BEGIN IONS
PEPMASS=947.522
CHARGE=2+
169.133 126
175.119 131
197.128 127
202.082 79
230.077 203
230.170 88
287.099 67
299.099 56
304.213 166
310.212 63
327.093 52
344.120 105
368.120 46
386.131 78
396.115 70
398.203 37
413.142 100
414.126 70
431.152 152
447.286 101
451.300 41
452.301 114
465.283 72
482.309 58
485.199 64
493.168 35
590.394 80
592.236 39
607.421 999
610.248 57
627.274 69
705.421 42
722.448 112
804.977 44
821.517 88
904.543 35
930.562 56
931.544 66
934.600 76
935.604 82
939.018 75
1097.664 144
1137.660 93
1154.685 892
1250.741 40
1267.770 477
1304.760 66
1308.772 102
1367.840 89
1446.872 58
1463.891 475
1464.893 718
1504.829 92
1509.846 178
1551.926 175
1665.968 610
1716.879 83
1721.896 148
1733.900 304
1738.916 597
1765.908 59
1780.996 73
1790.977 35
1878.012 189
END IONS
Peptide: NDGGSPVIGYLVDK(tmtpro)R
Estimated confidence: secure
Modifications: a TMTpro tag on K14
Theoretical neutral mass: 1893.0281 Da
Matched intensity: 58%
Backbone bonds with an ion: 12 of 14
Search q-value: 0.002
Observed mass: 1893.029 Da
Peak annotations: 169.133 internal PV-CO, 175.119 y1, 197.128 internal PV, 202.082 a2, 230.077 b2, 287.099 b3, 310.212 internal PVI, 327.093 b4-NH3, 344.120 b4, 413.142 b5-H2O, 414.126 b5-NH3, 431.152 b5, 590.394 y2-NH3, 607.421 y2, 610.248 b7-NH3, 627.274 b7, 705.421 y3-NH3, 722.448 y3, 821.517 y4, 934.600 y5, 935.604 y5 isotope, 1097.664 y6, 1137.660 y7-NH3, 1154.685 y7, 1250.741 y8-NH3, 1267.770 y8, 1446.872 y10-NH3, 1463.891 y10, 1464.893 y10 isotope

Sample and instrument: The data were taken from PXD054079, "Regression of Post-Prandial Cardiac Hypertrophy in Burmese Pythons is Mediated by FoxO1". Derived from Python bivittatus. Sample details: material: heart ventricle tissue; mixed: pooled feeding timepoints (TMT multiplex). Proteolysis: trypsin. The spectra were recorded on Q Exactive HF-X. Where isotope peaks gave a fragment's charge, it was converted to its singly charged m/z.